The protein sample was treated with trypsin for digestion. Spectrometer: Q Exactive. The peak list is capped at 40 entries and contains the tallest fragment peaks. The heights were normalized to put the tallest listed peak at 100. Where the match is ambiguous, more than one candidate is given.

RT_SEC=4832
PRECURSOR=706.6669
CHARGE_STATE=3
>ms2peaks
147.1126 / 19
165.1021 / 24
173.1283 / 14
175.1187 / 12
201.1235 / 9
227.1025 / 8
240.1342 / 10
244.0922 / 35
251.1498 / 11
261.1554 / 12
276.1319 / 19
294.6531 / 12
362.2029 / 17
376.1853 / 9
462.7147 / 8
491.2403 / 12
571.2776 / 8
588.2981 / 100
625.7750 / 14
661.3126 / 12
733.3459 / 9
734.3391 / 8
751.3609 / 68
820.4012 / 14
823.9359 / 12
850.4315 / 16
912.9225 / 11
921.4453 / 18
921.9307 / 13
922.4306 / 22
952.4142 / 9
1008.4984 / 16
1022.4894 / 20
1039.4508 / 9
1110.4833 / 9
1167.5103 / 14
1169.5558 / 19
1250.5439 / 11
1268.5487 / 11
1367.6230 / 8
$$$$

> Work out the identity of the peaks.
y1 +K: 147.1126
y2 +N: 261.1554
y3 +T: 362.2029
y4 +E: 491.2403
y5 +P: 588.2981
y5^2: 294.6531
y6 +Y: 751.3609
y6^2: 376.1853
y7 +V: 850.4315
y9 +GT: 1008.4984
y16^2: 921.9307
b2 +FQ: 276.1319
b7: 952.4142
b8 +S: 1039.4508
b9 +A: 1110.4833
b10 +G: 1167.5103
b11 +T: 1268.5487
b12 +V: 1367.6230
y5-NH3: 571.2776
y6-H2O: 733.3459
y6-NH3: 734.3391
y16-H2O^2: 912.9225
b11-H2O: 1250.5439
b11-H2O^2: 625.7750
internal TV-CO: 173.1283
internal TV: 201.1235
internal PE: 227.1025
y16^2 isotope: 922.4306

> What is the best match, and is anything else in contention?
FQEDREFSAGTVYPETNK
Reliability: confident
Not ruled out: none in contention

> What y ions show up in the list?
y1, y2, y3, y4, y5, y6, y7, y9 and y16.

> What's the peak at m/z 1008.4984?
Assignment for m/z 1008.4984: y9, i.e. the last 9 residues (GTVYPETNK), charge 1+.

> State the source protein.
NEDD4-binding protein 1 (N4BP1, O75113, Homo sapiens), residues 391 to 408.

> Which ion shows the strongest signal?
The peak at m/z 588.2981 is y5: the last 5 residues (PETNK), charge 1+.